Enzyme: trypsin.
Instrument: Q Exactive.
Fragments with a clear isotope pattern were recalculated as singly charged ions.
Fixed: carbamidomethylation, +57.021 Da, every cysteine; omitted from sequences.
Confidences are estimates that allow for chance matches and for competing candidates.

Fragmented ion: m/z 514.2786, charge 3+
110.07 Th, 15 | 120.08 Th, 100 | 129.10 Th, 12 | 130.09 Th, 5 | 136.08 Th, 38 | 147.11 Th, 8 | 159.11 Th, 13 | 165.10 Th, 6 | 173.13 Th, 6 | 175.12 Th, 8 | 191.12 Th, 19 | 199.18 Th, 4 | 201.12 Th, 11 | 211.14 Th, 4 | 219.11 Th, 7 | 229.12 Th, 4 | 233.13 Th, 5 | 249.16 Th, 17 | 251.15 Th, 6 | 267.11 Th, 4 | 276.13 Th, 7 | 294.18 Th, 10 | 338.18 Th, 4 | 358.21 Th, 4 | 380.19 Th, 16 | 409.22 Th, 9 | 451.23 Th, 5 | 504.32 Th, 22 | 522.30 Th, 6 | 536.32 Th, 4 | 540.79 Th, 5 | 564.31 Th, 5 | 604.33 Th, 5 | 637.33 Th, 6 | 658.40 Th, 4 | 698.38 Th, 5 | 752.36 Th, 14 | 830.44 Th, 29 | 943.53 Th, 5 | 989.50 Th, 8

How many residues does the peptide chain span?
13 amino acid residues.

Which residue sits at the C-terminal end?
Residue: lysine (K).

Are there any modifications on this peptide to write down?
No, there is none to report.

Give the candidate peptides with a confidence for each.
FALEHLPNDPLFK 99%

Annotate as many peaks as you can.
immonium H (110.07), immonium F (120.08), y1-H2O (129.10), y1-NH3 (130.09), y1 (147.11), a2 (191.12), internal LP (211.14), b2 (219.11), internal HL (251.15), internal EH (267.11), y2 (294.18), internal PLF (358.21), internal LEH (380.19), internal ALEH (451.23), y4 (504.32), y9++ (540.79), y7 (830.44), y8 (943.53)

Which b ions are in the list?
b2.

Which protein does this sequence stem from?
Citrate synthase (NEMVEDRAFT_v1g82156, A7RI62), residues 331 to 343.